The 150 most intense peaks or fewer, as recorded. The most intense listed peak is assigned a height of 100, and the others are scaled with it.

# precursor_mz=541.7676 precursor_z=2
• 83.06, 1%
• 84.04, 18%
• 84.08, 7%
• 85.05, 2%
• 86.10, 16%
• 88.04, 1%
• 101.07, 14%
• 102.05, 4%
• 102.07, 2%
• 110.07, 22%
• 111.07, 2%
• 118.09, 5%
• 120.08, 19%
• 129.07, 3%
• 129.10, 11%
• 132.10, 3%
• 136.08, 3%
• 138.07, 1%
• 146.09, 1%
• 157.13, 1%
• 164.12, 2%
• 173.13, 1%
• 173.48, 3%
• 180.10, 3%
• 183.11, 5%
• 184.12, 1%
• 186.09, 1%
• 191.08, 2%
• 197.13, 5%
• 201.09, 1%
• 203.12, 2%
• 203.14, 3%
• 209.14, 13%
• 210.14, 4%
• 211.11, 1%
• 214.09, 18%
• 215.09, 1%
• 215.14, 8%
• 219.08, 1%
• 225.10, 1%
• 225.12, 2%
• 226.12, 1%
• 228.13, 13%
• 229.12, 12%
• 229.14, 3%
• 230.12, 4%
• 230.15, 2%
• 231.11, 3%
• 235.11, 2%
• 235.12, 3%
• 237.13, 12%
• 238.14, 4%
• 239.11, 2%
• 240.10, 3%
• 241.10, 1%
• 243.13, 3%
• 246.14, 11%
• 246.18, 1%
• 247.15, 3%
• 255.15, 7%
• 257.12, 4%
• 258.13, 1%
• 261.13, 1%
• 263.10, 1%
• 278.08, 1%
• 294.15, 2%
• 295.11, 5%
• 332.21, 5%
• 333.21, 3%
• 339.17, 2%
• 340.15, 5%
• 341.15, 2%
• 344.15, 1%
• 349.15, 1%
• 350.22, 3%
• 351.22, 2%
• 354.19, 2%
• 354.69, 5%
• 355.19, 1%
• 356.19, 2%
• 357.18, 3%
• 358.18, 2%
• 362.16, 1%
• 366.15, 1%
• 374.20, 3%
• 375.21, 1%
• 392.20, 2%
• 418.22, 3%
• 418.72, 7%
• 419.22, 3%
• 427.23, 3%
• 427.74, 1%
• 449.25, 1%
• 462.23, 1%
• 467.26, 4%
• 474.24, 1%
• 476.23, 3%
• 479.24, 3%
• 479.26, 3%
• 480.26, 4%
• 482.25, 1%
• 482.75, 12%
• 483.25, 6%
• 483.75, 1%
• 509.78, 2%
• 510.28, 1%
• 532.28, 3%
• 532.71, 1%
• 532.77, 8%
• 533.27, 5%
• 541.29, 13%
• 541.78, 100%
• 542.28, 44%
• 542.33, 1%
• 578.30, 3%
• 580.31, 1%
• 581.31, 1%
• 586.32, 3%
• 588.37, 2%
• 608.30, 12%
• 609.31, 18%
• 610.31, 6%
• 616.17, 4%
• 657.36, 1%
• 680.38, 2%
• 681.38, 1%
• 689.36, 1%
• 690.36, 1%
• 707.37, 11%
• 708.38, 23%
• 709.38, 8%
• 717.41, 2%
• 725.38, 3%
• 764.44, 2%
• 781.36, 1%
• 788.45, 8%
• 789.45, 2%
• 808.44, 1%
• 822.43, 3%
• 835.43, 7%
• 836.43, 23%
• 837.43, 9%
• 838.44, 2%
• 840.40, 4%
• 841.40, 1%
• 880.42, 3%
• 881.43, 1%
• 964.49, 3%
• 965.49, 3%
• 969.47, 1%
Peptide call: ELDFVSHHV, probability 99%
Modified residues: none
Mass error: +1.3 ppm
Share of listed intensity explained: 19%
Backbone bonds with an ion: 7 of 8
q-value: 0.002
Source protein: Nucleobindin-1 (NUCB1, Q02818)
Location: 88-96
Measured neutral mass: 1081.521 Da
Order not fixed by the main ion series: E1-L2
Annotation: y1 118.09; y2 255.15; y3 392.20; y4 479.24; y5 578.30; y6 725.38; y7 840.40; b2 243.13; y4-H2O++ 231.11; y6-H2O++ 354.19; b2-H2O 225.12; b3-H2O 340.15; a1 102.05; a2 215.14; precursor-H2O++ 532.77; int(SHH-H2O) 344.15; int(SHH) 362.16; E-H2O immonium 84.04; L/I immonium 86.10; D immonium 88.04; H immonium 110.07; F immonium 120.08; E-H2O immonium iso1 85.05; H immonium iso1 111.07; b3-H2O iso1 341.15; precursor-H2O++ iso1 533.27; y7 iso1 841.40
Looks chimeric with: HVLEEVQQV, 2+, precursor 540.79. Ions: b2 237.13; y2 246.14; b3 350.22; y3 374.20; b4 479.26; b5 608.30; b6 707.37; b7 835.43

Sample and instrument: The sample was taken from Homo sapiens. Sample conditions: run type: fraction series; strain: SK-N-MC expressing HLA-A*02:01; material: cells; health: Ewing sarcoma; treatment: interferon gamma; dose: 100 IU/mL; time: 24 h; extract: HLA class I peptides (bb7.2 immunoprecipitation); fraction: 9. Digestion protocol: none (no protease). How were the spectra acquired? On Orbitrap Fusion, using HCD.